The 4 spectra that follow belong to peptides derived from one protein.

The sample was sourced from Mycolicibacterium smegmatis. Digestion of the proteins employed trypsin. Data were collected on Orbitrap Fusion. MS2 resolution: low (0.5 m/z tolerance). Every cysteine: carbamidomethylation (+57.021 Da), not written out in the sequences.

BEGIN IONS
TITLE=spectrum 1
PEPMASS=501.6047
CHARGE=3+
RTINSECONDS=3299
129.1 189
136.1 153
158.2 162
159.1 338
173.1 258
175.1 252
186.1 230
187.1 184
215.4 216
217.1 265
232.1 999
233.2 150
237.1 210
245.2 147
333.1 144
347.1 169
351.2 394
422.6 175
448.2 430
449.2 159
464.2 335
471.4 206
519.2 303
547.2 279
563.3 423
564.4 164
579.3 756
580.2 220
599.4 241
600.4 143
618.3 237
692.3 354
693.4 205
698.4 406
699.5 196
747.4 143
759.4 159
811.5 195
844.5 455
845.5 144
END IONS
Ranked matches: {"GAGLGKDVLLMTDGR": "very high"}
Ion assignments: 129.1 b2, 158.2 a3 or y1-NH3, 175.1 y1, 186.1 b3, 232.1 y2, 347.1 y3 or y6^2, 448.2 y4, 449.2 y4 iso1, 579.3 y5, 580.2 y5 iso1, 599.4 b7, 692.3 y6, 693.4 y6 iso1, 698.4 b8, 699.5 b8 iso1, 811.5 b9

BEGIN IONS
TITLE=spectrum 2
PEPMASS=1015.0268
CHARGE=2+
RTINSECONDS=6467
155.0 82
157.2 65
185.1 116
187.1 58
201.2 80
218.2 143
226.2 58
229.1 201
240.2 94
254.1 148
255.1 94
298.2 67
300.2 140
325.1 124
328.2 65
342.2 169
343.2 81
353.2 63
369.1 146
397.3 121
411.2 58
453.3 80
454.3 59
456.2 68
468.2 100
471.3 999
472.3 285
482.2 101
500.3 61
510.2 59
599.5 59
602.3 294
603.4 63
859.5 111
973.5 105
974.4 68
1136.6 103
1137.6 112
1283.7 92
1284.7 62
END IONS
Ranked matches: {"LDLASVFFYNGSIMPGVAK": "very high"}
Ion assignments: 201.2 a2 or y2-NH3, 218.2 y2, 229.1 b2, 300.2 y3-NH3, 342.2 b3, 453.3 y5-H2O, 471.3 y5, 482.2 b5-H2O, 500.3 b5, 599.5 b6, 602.3 y6, 603.4 y6 iso1, 859.5 y9, 973.5 y10, 974.4 y10 iso1, 1136.6 y11, 1283.7 y12, 1284.7 y12 iso1

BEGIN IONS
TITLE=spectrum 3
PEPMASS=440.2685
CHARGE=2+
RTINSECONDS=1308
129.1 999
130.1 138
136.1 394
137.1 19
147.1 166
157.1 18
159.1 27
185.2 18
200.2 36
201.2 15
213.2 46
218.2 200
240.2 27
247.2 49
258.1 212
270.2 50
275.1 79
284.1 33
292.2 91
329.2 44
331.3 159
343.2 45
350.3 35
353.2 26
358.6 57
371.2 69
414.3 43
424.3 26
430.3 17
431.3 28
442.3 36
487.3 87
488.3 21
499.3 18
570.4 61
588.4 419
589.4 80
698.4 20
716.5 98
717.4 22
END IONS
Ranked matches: {"YKTGVLAK": "very high"}
Ion assignments: 129.1 y1-H2O, 147.1 y1, 200.2 y2-H2O, 218.2 y2, 275.1 b2-NH3, 292.2 b2, 331.3 y3, 430.3 y4, 431.3 p-H2O^2, 487.3 y5, 488.3 y5 iso1, 570.4 y6-H2O, 588.4 y6, 589.4 y6 iso1, 698.4 y7-H2O, 716.5 y7, 717.4 y7 iso1

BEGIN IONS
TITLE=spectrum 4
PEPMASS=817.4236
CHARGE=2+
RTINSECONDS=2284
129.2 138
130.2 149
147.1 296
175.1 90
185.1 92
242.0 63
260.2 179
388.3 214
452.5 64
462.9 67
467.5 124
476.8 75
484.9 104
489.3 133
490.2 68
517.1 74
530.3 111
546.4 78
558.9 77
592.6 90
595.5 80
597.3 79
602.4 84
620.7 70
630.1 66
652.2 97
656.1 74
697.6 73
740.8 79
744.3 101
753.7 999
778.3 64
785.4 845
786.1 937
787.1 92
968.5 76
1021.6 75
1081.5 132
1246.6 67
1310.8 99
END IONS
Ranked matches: {"GGPGM(ox)REM(ox)LAITGAIK": "very high"}
Ion assignments: 129.2 y1-H2O, 147.1 y1, 260.2 y2, 388.3 y4, 467.5 y9^2, 489.3 y5, 602.4 y6, 744.3 b15^2, 1246.6 b12

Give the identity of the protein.
Dihydroxy-acid dehydratase (ilvD, I7FCR6).

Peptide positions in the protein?
LDLASVFFYNGSIMPGVAK (147-165), GGPGMREMLAITGAIK (455-470), GAGLGKDVLLMTDGR (471-485), YKTGVLAK (549-556).

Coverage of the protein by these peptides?
The sequence coverage is 58 of 571 residues, equal to 10%.